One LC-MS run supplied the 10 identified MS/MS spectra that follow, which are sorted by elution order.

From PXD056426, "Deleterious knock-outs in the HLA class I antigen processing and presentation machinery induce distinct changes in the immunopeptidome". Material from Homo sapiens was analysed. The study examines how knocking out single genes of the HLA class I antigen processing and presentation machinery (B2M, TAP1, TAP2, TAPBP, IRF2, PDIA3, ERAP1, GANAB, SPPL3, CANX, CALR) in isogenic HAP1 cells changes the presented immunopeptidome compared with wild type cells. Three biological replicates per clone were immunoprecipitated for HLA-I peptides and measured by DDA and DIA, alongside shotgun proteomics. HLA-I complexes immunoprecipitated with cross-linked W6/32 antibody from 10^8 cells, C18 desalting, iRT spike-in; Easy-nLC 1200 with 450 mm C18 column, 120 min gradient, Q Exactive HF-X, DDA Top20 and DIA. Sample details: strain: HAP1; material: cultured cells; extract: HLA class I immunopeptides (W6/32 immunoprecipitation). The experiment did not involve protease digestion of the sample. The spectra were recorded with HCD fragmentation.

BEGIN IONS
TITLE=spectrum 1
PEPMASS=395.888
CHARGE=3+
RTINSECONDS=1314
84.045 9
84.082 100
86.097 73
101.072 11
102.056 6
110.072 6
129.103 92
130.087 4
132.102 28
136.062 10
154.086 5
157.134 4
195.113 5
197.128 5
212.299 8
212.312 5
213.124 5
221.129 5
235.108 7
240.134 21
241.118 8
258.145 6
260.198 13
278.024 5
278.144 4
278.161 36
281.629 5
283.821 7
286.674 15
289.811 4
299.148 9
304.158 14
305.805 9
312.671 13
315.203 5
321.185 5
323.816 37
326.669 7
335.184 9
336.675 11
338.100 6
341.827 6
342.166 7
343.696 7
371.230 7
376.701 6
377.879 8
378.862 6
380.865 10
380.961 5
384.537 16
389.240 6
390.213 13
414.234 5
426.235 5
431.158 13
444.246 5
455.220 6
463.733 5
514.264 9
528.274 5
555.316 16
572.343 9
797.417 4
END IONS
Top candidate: KELNEKQPSL
Confidence in the match: confident, 99%
Bond coverage: 5 of 9
Species: Homo sapiens
Precursor neutral mass: 1184.642 Da
Residues whose order the peaks leave open: K1-E2, N4-E5, Q7-S9
Fragment ions:
y1	132.102
y4	444.246
y5	572.343
y5++	286.674
b2	258.145
b3	371.230
y4-H2O	426.235
y5-NH3	555.316
y5-NH3++	278.161
y7-H2O	797.417
b2-H2O	240.134
b2-NH3	241.118
b5-NH3++	299.148
p-NH3+++	390.213
immonium E-H2O	84.045
immonium K-NH3	84.082
immonium L/I	86.097
immonium Q	101.072
immonium E	102.056

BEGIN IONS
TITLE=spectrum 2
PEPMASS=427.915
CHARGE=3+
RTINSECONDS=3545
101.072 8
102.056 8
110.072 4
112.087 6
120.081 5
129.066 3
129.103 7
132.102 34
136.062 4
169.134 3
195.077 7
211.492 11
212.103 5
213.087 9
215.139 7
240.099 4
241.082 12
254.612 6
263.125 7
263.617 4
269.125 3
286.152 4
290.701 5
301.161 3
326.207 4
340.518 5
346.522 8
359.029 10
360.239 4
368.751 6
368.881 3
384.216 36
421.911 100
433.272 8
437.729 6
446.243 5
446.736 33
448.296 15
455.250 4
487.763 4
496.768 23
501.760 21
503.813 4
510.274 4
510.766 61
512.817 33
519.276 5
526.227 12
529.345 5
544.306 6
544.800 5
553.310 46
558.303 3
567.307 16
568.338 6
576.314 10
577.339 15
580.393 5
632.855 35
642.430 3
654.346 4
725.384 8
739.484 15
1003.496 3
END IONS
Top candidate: QEERPIRQIL
Confidence in the match: confident, 99%
Bond coverage: 9 of 9
Species: Homo sapiens
Precursor neutral mass: 1280.723 Da
Residues whose order the peaks leave open: none
Fragment ions:
y1	132.102
y4	529.345
y5	642.430
y6	739.484
y7++	448.296
y8++	512.817
y9++	577.339
b7++	455.250
b8++	519.276
y8-H2O++	503.813
y9-H2O++	568.338
b2-H2O	240.099
b2-NH3	241.082
b4-NH3	526.227
b4-H2O++	263.125
b4-NH3++	263.617
b7-H2O++	446.243
b7-NH3++	446.736
b8-H2O++	510.274
b8-NH3++	510.766
b9-NH3++	567.307
a1	101.072
p-H2O+++	421.911
int(ER)	286.152
immonium E	102.056
immonium R-NH3	112.087

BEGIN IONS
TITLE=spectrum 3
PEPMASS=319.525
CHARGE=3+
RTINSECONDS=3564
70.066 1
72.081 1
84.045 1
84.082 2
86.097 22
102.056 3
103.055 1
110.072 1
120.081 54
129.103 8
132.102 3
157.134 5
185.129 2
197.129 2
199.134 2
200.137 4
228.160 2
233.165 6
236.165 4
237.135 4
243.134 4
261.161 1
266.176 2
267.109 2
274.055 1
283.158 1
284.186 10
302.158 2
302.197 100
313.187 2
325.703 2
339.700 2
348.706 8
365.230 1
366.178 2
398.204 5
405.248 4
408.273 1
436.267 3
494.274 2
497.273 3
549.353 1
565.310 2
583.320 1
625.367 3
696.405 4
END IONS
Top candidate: FLAKVHEL
Confidence in the match: confident, 99%
Bond coverage: 6 of 7
Precursor neutral mass: 955.553 Da
Residues whose order the peaks leave open: H6-E7
Fragment ions:
y1	132.102
y3	398.204
y4	497.273
y5	625.367
y5++	313.187
y6++	348.706
y7++	405.248
b2	261.161
y2-H2O	243.134
y6-H2O++	339.700
a2	233.165
int(LA-CO)	157.134
int(LA)	185.129
int(VH)	237.135
int(HE)	267.109
int(KVH)	365.230
int(VHE)	366.178
int(AKVH)	436.267
int(KVHE)	494.274
immonium V	72.081
immonium E-H2O	84.045
immonium K-NH3	84.082
immonium L/I	86.097
immonium E	102.056
immonium H	110.072
immonium F	120.081

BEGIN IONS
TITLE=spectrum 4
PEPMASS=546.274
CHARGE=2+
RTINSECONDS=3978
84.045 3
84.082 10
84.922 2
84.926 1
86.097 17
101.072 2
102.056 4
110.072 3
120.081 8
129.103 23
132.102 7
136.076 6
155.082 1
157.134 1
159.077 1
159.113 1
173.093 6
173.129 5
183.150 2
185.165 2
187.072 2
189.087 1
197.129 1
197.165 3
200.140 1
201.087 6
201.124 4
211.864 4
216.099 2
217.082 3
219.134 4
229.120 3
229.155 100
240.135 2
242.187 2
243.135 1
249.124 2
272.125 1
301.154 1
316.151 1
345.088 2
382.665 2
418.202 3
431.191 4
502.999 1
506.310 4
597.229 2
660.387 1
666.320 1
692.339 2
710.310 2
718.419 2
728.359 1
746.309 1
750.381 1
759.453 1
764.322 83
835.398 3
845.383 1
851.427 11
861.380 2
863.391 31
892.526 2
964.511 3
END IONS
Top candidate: FERESDVPL
Confidence in the match: fairly confident, 90%
Bond coverage: 3 of 8
Species: Homo sapiens
Precursor neutral mass: 1090.533 Da
Residues whose order the peaks leave open: F1-D6
Fragment ions:
y1	132.102
y2	229.155
b6	764.322
b6++	382.665
b7	863.391
b6-H2O	746.309
b7-H2O	845.383
a2	249.124
a7	835.398
int(ES-CO)	189.087
int(VP)	197.129
int(ES)	217.082
immonium E-H2O	84.045
immonium L/I	86.097
immonium E	102.056
immonium F	120.081

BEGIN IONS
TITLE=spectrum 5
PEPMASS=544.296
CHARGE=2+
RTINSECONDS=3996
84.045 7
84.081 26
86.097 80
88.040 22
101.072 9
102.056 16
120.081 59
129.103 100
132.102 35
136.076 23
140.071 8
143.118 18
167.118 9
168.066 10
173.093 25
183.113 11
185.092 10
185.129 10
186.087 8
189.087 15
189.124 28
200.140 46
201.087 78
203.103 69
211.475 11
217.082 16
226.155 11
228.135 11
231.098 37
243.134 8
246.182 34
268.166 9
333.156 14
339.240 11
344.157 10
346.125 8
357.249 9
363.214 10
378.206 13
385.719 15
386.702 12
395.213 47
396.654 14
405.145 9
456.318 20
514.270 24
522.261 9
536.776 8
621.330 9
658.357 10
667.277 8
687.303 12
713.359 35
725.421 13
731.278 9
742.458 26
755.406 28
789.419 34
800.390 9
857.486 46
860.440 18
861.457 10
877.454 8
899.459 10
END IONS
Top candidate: TEDGQRIVGL
Confidence in the match: fairly confident, 90%
Bond coverage: 6 of 9
Species: Homo sapiens
Precursor neutral mass: 1086.577 Da
Residues whose order the peaks leave open: T1-E2, G4-R6
Fragment ions:
y1	132.102
y2	189.124
y7	742.458
y8	857.486
b2	231.098
b3	346.125
b6	687.303
b6++	344.157
b7	800.390
b8	899.459
a2	203.103
immonium E-H2O	84.045
immonium L/I	86.097
immonium D	88.040
immonium Q	101.072
immonium E	102.056

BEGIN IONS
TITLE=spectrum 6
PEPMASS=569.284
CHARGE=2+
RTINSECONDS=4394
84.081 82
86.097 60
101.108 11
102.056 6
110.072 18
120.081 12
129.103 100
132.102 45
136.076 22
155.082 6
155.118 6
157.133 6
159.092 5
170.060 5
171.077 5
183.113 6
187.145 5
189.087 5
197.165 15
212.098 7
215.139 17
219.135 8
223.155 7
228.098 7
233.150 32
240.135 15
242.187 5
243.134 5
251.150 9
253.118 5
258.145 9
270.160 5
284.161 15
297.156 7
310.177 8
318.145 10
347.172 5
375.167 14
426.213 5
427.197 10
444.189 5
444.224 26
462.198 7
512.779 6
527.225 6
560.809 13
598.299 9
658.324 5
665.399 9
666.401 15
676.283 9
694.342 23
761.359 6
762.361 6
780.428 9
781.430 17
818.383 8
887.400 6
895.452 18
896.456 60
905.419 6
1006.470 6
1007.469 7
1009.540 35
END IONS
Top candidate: KEWPGYGSTL
Confidence in the match: confident, 99%
Bond coverage: 7 of 9
Species: Homo sapiens
Precursor neutral mass: 1136.553 Da
Residues whose order the peaks leave open: K1-E2, P4-G5
Fragment ions:
y1	132.102
y2	233.150
y7	694.342
b2	258.145
b3	444.224
b5	598.299
b6	761.359
b7	818.383
b8	905.419
b9	1006.470
y2-H2O	215.139
b2-H2O	240.135
b3-H2O	426.213
b3-NH3	427.197
b8-H2O	887.400
a1	101.108
int(PGY)	318.145
int(PGYG)	375.167
int(PGYGS)	462.198
immonium K-NH3	84.081
immonium L/I	86.097
immonium E	102.056
immonium Y	136.076
immonium W	159.092
b9 iso1	1007.469

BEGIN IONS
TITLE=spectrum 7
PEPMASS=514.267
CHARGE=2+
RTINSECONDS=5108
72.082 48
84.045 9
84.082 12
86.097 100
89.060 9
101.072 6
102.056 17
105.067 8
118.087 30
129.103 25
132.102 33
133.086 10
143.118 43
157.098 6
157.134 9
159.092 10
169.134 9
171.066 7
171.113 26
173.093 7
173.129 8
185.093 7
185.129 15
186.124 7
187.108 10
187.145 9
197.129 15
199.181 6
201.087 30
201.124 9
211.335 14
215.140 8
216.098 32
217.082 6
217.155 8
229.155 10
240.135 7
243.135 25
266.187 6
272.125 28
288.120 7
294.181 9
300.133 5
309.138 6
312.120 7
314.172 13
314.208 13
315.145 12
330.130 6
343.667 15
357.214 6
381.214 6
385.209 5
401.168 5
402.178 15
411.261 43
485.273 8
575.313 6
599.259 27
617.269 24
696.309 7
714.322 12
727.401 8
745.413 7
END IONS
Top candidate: SQWQSPPVV
Confidence in the match: confident, 99%
Bond coverage: 6 of 8
Species: Homo sapiens
Precursor neutral mass: 1026.519 Da
Residues whose order the peaks leave open: S1-Q2, Q4-S5
Fragment ions:
y1	118.087
y2	217.155
y3	314.208
y4	411.261
b2	216.098
b3	402.178
b5	617.269
b6	714.322
b5-H2O	599.259
b6-H2O	696.309
int(PPV)	294.181
int(SPPV)	381.214
immonium V	72.082
immonium Q-NH3	84.045
immonium Q	101.072
immonium W	159.092

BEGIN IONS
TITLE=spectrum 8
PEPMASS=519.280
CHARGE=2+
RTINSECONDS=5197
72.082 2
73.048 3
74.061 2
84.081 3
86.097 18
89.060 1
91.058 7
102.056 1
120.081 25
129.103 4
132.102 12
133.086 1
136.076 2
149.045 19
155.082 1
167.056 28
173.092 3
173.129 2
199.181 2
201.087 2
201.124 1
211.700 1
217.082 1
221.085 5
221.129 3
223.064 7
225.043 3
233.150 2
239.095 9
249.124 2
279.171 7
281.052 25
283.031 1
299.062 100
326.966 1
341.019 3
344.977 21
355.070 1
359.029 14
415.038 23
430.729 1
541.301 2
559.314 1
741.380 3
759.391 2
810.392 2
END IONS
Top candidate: AEKESLTFL
Confidence in the match: fairly confident, 90%
Bond coverage: 3 of 8
Species: Homo sapiens
Precursor neutral mass: 1036.545 Da
Residues whose order the peaks leave open: A1-E2, K3-T7
Fragment ions:
y1	132.102
y2	279.171
b2	201.087
b7	759.391
b7-H2O	741.380
a2	173.092
immonium T	74.061
immonium K-NH3	84.081
immonium L/I	86.097
immonium E	102.056
immonium F	120.081

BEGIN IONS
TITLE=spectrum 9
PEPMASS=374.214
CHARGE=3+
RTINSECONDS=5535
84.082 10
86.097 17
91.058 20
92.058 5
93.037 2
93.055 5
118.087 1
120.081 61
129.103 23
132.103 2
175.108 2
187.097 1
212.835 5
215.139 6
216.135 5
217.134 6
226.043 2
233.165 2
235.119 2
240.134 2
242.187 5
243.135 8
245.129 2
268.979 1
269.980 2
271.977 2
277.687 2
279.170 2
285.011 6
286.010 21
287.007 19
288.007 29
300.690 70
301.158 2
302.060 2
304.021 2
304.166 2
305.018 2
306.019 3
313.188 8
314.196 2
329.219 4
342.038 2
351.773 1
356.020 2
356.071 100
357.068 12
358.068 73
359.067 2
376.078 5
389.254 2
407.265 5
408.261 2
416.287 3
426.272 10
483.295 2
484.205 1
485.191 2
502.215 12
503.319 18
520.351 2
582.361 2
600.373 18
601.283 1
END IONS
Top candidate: KEEDVLKFL
Confidence in the match: confident, 99%
Bond coverage: 5 of 8
Precursor neutral mass: 1119.620 Da
Residues whose order the peaks leave open: K1-D4
Fragment ions:
y1	132.103
y2	279.170
y3	407.265
y4	520.351
b4	502.215
b5	601.283
y3-H2O	389.254
y4-NH3	503.319
b2-H2O	240.134
b4-H2O	484.205
b4-NH3	485.191
immonium K-NH3	84.082
immonium L/I	86.097
immonium F	120.081

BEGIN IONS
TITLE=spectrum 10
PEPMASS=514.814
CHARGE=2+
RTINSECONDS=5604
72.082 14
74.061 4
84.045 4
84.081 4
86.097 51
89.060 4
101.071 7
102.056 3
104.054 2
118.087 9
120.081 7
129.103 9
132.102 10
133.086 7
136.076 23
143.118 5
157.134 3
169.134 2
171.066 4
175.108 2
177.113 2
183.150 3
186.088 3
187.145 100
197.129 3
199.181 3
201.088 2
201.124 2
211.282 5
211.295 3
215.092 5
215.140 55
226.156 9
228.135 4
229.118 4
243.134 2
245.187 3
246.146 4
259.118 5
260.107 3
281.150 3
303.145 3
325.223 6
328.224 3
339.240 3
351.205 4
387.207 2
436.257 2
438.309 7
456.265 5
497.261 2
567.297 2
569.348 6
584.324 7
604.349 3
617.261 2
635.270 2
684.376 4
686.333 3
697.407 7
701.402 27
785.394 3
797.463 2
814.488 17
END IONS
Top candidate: TILPKVMQV
Confidence in the match: confident, 99%
Bond coverage: 5 of 8
Species: Homo sapiens
Precursor neutral mass: 1027.613 Da
Residues whose order the peaks leave open: T1-I2, K5-M7
Fragment ions:
y1	118.087
y2	246.146
y5	604.349
y6	701.402
y6++	351.205
y7	814.488
b2	215.140
b3	328.224
y2-H2O	228.135
y2-NH3	229.118
y6-NH3	684.376
y7-NH3	797.463
b2-H2O	197.129
a1	74.061
a2	187.145
int(PK)	226.156
int(MQ)	260.107
int(PKV)	325.223
int(LPK)	339.240
int(LPKV)	438.309
int(PKVM)	456.265
int(PKVMQ)	584.324
immonium V	72.082
immonium Q-NH3	84.045
immonium K-NH3	84.081
immonium L/I	86.097
immonium Q	101.071
immonium M	104.054